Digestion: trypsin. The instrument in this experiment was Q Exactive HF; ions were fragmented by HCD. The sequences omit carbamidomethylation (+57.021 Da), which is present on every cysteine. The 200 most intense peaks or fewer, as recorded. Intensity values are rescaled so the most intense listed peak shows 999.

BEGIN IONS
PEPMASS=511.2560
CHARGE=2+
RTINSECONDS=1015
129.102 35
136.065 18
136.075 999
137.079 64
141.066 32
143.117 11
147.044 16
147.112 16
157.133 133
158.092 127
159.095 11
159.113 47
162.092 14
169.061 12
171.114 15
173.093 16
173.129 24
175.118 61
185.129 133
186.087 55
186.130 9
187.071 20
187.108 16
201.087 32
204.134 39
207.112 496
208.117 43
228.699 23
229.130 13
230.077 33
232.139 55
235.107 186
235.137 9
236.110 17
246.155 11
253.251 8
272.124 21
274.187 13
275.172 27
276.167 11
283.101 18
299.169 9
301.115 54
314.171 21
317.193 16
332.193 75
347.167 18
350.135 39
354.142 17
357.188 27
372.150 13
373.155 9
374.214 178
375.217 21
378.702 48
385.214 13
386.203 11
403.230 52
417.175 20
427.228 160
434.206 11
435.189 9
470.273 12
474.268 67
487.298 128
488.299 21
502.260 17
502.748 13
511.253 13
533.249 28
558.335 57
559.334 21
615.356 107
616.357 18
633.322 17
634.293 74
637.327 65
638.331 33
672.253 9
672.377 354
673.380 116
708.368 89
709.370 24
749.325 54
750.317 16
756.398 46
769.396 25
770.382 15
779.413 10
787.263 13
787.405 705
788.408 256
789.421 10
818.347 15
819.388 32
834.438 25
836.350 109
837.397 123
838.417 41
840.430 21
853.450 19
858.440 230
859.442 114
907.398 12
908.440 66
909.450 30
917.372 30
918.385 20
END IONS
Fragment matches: [(175.12, "y(1) +R"), (246.16, "y(2) +A"), (317.19, "y(3) +A"), (374.21, "y(4) +G"), (487.30, "y(5) +I"), (558.34, "y(6) +A"), (615.36, "y(7) +G"), (672.38, "y(8) +G"), (787.41, "y(9) +D"), (858.44, "y(10) +A"), (235.11, "b(2) +YA"), (350.14, "b(3) +D"), (158.09, "y(1)-NH3"), (229.13, "y(2)-NH3"), (357.19, "y(4)-NH3"), (470.27, "y(5)-NH3"), (769.40, "y(9)-H2O"), (770.38, "y(9)-NH3"), (840.43, "y(10)-H2O"), (207.11, "a(2)"), (502.75, "p-NH3^2"), (511.25, "p^2"), (143.12, "internal IG-CO"), (157.13, "internal AI-CO"), (171.11, "internal IG"), (185.13, "internal AI"), (186.09, "internal GGA"), (187.07, "internal AD"), (230.08, "internal DGG"), (299.17, "internal GGAI"), (301.12, "internal ADGG"), (136.08, "Y immonium"), (137.08, "Y immonium M+1"), (159.10, "y(1)-NH3 M+1"), (186.13, "internal AI M+1"), (208.12, "a(2) M+1"), (236.11, "b(2) M+1"), (375.22, "y(4) M+1"), (488.30, "y(5) M+1"), (559.33, "y(6) M+1"), (616.36, "y(7) M+1"), (673.38, "y(8) M+1"), (788.41, "y(9) M+1"), (859.44, "y(10) M+1")]
Putative peptide: YADGGAIGAAR
Confidence: very high
Modified residues: none
Elemental formula: C43H68N14O15
Mass error: -1.4 ppm
Explained intensity: 71%
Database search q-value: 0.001
Residues the ladder does not order: none